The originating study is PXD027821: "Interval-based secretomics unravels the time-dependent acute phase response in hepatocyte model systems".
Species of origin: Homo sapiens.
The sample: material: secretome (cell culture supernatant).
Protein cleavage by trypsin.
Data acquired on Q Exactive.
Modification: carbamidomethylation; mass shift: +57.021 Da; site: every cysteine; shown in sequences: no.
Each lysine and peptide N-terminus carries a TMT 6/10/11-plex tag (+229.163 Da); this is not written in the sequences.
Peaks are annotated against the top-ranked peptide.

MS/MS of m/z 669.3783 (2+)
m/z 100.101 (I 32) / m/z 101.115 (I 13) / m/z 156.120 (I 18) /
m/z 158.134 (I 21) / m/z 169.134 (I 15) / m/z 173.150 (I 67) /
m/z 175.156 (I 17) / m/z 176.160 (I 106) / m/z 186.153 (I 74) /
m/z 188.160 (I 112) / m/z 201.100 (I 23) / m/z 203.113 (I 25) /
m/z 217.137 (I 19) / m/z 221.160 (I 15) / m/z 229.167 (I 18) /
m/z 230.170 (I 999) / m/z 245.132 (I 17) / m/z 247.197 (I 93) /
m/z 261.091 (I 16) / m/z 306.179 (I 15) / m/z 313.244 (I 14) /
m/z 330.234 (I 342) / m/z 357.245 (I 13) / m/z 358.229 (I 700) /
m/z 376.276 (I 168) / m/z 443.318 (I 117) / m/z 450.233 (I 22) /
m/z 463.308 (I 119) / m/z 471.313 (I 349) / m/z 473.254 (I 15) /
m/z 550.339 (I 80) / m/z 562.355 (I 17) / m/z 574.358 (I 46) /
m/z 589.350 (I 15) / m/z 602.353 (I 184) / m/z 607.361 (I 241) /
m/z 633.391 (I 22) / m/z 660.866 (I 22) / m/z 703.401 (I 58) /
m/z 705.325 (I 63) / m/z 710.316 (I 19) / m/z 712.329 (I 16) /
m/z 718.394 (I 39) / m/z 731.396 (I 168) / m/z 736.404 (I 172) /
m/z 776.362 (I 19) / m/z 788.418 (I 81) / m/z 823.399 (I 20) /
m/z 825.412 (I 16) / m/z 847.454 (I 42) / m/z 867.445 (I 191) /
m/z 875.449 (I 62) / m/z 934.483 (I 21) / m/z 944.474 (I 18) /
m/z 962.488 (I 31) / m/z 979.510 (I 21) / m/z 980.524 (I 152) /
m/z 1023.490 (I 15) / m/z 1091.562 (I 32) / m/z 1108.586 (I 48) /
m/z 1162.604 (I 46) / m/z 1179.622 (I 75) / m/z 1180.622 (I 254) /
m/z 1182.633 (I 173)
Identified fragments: {"376.276": "y1 +K", "463.308": "y2 +S", "550.339": "y3 +S", "607.361": "y4 +G", "736.404": "y5 +E", "867.445": "y6 +M", "980.524": "y7 +L", "358.229": "b1 +Q", "471.313": "b2 +L", "602.353": "b3 +M", "731.396": "b4 +E", "788.418": "b5 +G", "875.449": "b6 +S", "962.488": "b7 +S", "589.350": "y4-H2O", "718.394": "y5-H2O", "944.474": "b7-H2O", "330.234": "a1", "443.318": "a2", "574.358": "a3", "703.401": "a4", "847.454": "a6", "934.483": "a7", "660.866": "parent-NH3++", "217.137": "internal-LM-CO", "245.132": "internal-LM", "261.091": "internal-ME", "230.170": "whole tag"}
Plausible peptides:
  QLMEGSSK: 99%
Mods: only the fixed ones
Chemical formula: C51[13C]8H102N12[15N]2O18S
Calculated monoisotopic mass: 1336.7426 Da
Explained intensity: 74%
Cleavages seen: 7 of 7
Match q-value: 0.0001
Protein match: 3-hydroxyisobutyryl-CoA hydrolase, mitochondrial (HIBCH, Q6NVY1)